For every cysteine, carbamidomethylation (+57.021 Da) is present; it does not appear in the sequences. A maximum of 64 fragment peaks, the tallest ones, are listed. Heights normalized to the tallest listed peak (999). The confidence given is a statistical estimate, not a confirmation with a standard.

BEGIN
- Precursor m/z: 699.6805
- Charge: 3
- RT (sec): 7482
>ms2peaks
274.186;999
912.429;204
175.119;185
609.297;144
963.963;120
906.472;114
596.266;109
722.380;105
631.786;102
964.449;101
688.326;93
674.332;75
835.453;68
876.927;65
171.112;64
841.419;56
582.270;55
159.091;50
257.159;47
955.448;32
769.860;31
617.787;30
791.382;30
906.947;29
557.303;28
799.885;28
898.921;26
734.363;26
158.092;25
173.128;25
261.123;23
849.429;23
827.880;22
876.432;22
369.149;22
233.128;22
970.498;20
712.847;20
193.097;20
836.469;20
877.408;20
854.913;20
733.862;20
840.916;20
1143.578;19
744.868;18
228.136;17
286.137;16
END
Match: AVDNVNNIIAEALIGYDVR, carrying a calcium ion in place of two protons (+37.947 Da) at an undetermined site [very likely, 90%]
Protein: Enolase (eno, Q8DTS9); Protein positions: 67-85; Observed mass: 2096.020 Da
Explained peaks: y2 274.186 | y1 175.119 | y5 609.297 | y17++ 963.963 | b6-NH3 596.266 | y6 722.380 | y7 835.453 | b2 171.112 | y2-NH3 257.159 | y17-NH3++ 955.448 | y14-NH3++ 791.382 | y14++ 799.885 | y13-NH3++ 734.363 | y1-NH3 158.092 | y15++ 849.429 | y13-H2O++ 733.862 | y15-NH3++ 840.916 | b3 286.137

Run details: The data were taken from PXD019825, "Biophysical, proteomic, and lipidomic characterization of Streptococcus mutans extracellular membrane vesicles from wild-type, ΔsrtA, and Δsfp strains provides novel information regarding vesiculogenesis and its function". Material from Streptococcus mutans serotype C was analysed. Cleavage enzyme: trypsin. Data acquired on Q Exactive HF.